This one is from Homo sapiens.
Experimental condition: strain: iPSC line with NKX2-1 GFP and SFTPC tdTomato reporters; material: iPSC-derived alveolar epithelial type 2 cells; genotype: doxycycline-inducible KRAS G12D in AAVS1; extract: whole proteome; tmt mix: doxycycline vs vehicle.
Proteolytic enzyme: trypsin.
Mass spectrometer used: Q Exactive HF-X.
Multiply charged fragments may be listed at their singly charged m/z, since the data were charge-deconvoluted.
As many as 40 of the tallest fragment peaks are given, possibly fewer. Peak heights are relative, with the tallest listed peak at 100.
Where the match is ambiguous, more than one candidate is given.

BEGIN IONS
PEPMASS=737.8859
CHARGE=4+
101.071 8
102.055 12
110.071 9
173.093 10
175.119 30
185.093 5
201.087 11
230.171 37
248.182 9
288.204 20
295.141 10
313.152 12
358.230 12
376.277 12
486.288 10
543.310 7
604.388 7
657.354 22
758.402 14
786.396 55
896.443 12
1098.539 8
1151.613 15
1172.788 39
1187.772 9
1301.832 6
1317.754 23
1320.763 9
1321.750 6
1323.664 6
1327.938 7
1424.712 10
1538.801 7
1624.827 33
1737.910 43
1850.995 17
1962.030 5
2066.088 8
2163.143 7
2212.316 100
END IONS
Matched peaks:
m/z 175.119: y1 +R
m/z 896.443: y7
m/z 1151.613: y9 +RV
m/z 1323.664: y11 +GD
m/z 1424.712: y12 +T
m/z 1624.827: y14 +SL
m/z 1737.910: y15 +L
m/z 1850.995: y16 +I
m/z 2066.088: y18 +SQ
m/z 2163.143: y19 +P
m/z 358.230: b1 +[TMT6plex]-Q
m/z 486.288: b2 +Q
m/z 543.310: b3 +G
m/z 657.354: b4 +N
m/z 786.396: b5 +E
m/z 1098.539: b8 +PSQ
m/z 1962.030: y17-NH3
m/z 758.402: a5
m/z 185.093: internal PS
m/z 295.141: internal PSQ-H2O
m/z 313.152: internal PSQ
m/z 101.071: imm. Q
m/z 102.055: imm. E
m/z 110.071: imm. H
m/z 230.171: intact tag
Ranking:
#1 [TMT6plex]-QQGNEPSQILSLTGDRVPLHC[Carbamidomethyl]VDR (0.99)
Mods: a TMT 6/10/11-plex tag on the N-terminus and carbamidomethylation on C21; Calculated mass: 2947.5137 Da; Mass error: +0.3 ppm; Bonds covered: 14 of 23; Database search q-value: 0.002; Source protein: Nucleoporin Nup43 (NUP43, Q8NFH3); Location: 202-225; Order taken from the database: S7-Q8, S11-L12, G14-D15, R16-V17, P18-D23